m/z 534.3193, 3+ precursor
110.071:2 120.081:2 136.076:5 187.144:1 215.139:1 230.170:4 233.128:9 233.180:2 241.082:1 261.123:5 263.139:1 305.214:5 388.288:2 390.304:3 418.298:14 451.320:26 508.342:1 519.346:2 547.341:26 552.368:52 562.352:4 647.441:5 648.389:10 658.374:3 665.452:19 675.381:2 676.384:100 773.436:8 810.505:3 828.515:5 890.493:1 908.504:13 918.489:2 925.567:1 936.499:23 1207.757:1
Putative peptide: (+304.21)-LEEPYLTK(+304.21), 99%
Chemical formula: C62[13C]14H123N11[15N]4O21
Monoisotopic mass: 1599.9369 Da
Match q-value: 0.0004
Protein match: Complement C3 (C3, P01026)
Taxon: Rattus norvegicus
What each peak is: 136.076 [Y immonium], 187.144 [internal LT-28], 215.139 [internal LT], 233.128 [internal PY-28], 261.123 [internal PY], 305.214 [cleaved tag], 390.304 [a1], 418.298 [b1], 451.320 [y1], 519.346 [a2], 547.341 [b2], 552.368 [y2], 647.441 [y3-18], 648.389 [a3], 658.374 [b3-18], 665.452 [y3], 676.384 [b3], 773.436 [b4], 810.505 [y4-18], 828.515 [y4], 908.504 [a5], 918.489 [b5-18], 925.567 [y5], 936.499 [b5]

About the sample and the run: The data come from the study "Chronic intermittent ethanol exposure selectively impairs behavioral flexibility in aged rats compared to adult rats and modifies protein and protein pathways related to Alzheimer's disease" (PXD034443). The sample was prepared from Rattus norvegicus. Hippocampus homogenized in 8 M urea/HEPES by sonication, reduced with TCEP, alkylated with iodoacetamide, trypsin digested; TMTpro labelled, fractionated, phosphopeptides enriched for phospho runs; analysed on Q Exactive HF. Experimental condition: material: hippocampus; time: young adult (8 weeks old at start); tmt mix: ethanol gavage and water gavage rats; fraction: 1. Peptides were generated by digestion with trypsin. Tandem mass spectra were obtained on Q Exactive HF.